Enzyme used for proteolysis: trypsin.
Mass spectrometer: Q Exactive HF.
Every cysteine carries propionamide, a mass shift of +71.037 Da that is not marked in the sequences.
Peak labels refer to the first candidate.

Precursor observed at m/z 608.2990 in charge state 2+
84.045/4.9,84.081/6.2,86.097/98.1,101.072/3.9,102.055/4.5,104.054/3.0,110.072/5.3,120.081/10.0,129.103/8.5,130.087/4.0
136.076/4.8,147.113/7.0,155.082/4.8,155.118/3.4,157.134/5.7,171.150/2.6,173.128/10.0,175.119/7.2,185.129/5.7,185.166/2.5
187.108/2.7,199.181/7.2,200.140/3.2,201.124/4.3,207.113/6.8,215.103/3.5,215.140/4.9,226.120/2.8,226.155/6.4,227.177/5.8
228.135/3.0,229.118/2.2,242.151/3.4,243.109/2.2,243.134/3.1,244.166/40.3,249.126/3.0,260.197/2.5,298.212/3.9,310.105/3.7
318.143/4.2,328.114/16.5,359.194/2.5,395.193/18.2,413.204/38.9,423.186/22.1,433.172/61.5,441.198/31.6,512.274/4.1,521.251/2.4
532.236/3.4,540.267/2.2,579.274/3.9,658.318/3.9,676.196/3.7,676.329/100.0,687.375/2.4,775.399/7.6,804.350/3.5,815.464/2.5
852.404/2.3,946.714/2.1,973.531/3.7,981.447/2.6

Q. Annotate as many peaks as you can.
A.
ion	m/z
a1	84.045
Imm-K-NH3	84.081
Imm-L/I	86.097
Imm-Q	101.072
Imm-E	102.055
y1-H2O	129.103
y1-NH3	130.087
Imm-Y	136.076
y1	147.113
int. PG	155.082
int. SL-CO	173.128
int. SL	201.124
y2-H2O	226.155
y2	244.166
b3-H2O	310.105
int. PGY	318.143
b3	328.114
y3	359.194
a4	413.204
b4-H2O	423.186
int. PGYD	433.172
b4	441.198
a5	512.274
b5	540.267
y5	579.274
y6-H2O	658.318
y6	676.329
y7	775.399

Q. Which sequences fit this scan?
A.
#1 (-17.03)-QESLVPGYDPK	confident, 99%

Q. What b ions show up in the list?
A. b3, b4 and b5.